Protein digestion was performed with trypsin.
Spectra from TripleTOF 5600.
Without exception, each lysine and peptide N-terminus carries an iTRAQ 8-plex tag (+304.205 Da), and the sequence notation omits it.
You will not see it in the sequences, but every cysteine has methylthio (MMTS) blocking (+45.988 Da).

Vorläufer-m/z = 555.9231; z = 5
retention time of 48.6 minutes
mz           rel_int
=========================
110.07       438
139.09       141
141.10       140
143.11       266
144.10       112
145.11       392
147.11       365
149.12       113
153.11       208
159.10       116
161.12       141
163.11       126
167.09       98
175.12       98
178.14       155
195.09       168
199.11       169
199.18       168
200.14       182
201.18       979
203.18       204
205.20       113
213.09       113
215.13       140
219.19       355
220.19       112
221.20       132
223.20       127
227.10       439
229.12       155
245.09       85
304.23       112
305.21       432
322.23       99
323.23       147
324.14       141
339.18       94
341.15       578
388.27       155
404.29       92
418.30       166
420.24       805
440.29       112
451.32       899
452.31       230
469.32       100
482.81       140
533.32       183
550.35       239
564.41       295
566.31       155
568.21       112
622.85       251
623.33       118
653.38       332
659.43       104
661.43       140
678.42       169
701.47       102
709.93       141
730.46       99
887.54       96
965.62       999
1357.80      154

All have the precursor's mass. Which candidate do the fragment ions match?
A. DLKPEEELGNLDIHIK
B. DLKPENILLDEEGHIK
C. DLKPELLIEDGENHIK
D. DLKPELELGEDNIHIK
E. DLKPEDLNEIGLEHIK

Selected: B, DLKPENILLDEEGHIK. Tally of matched b and y ions: 6 for A, 11 for B, 7 for C, 6 for D and 6 for E.

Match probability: 99%
Marked peaks: 110.07: Imm-H; 305.21: whole tag; 341.15: int PEN; 420.24: b1; 451.32: y1; 533.32: b2; 564.41: y2; 566.31: y7^2+; 622.85: y8^2+; 653.38: b6^2+; 701.47: y3; 709.93: b7^2+; 887.54: y5; 965.62: b3; 1357.80: y9